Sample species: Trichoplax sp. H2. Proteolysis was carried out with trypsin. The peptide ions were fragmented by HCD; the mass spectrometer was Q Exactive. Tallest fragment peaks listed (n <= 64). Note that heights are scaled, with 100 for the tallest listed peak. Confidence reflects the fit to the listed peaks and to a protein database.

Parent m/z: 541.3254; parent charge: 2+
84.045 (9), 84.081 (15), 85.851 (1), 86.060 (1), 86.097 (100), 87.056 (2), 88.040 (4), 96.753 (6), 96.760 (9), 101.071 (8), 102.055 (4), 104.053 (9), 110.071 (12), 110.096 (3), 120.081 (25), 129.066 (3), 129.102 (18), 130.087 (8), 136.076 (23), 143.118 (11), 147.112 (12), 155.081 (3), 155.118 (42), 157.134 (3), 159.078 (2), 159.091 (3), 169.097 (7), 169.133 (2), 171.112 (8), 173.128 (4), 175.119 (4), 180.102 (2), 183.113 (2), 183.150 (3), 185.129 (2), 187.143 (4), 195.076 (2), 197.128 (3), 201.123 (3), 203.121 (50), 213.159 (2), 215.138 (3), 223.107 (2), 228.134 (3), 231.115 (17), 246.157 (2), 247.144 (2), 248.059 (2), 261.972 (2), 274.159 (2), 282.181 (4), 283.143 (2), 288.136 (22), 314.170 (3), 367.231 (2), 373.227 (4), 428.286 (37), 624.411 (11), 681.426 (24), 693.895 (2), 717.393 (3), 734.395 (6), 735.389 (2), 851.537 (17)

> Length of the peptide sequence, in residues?
It has 11 residues.

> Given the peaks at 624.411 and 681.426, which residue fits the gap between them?
The match is glycine (G): gap 57.015, residue mass 57.021.

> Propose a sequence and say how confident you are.
VMGIGPVPAIK (99%)

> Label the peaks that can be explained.
84.081 imm. K-NH3, 86.097 imm. L/I, 104.053 imm. M, 129.102 y1-H2O, 130.087 y1-NH3, 143.118 int(GI-CO), 147.112 y1, 155.081 int(GP), 157.134 int(AI-CO), 169.097 int(PA), 169.133 int(PV-CO), 171.112 int(GI), 185.129 int(AI), 197.128 int(PV), 203.121 a2, 228.134 int(GIG), 231.115 b2, 282.181 int(PAI), 288.136 b3, 367.231 int(IGPV), 428.286 y4, 624.411 y6, 681.426 y7, 851.537 y9

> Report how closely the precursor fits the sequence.
The calculated value is m/z 541.3255, and the resulting error is -0.3 ppm.